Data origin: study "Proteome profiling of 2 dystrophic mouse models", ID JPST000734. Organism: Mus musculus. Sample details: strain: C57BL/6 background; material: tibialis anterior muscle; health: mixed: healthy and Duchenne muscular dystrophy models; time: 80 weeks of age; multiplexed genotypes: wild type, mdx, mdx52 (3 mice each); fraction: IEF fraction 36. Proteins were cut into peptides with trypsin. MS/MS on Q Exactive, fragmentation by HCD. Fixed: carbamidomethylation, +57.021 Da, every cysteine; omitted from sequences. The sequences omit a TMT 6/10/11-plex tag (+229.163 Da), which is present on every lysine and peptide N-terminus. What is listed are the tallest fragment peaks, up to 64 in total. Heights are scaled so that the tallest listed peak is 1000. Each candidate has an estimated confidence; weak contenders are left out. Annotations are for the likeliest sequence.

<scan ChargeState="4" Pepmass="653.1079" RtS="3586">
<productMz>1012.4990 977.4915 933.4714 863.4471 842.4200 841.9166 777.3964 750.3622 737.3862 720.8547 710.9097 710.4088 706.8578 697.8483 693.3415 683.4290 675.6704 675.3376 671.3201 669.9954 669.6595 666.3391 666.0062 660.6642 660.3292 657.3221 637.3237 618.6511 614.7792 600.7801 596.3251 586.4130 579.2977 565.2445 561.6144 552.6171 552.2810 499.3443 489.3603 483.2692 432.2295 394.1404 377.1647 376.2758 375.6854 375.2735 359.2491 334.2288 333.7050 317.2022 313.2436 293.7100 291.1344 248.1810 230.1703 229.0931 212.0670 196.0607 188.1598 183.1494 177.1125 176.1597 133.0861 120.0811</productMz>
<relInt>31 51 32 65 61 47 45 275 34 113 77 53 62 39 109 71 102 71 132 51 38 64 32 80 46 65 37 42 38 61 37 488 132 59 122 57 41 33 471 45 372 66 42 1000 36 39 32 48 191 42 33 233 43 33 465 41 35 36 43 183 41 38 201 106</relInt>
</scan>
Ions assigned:
y1 376.2758
y3 586.4130
y2 489.3603
whole tag 230.1703
b2 432.2295
b5 750.3622
y3++ 293.7100
b3 579.2977
b4 693.3415
imm(F) 120.0811
y11++ iso1 710.9097
y4-NH3 683.4290
b6 863.4471
y11++ 710.4088
b7 977.4915
b1 317.2022
internal NN 229.0931
y1-NH3 359.2491
Best hit: SDFNGLNNVLVIELGGNPLK, carrying a calcium ion in place of two protons (+37.947 Da) at an undetermined site (confidence 90%)
Protein's organism: Mus musculus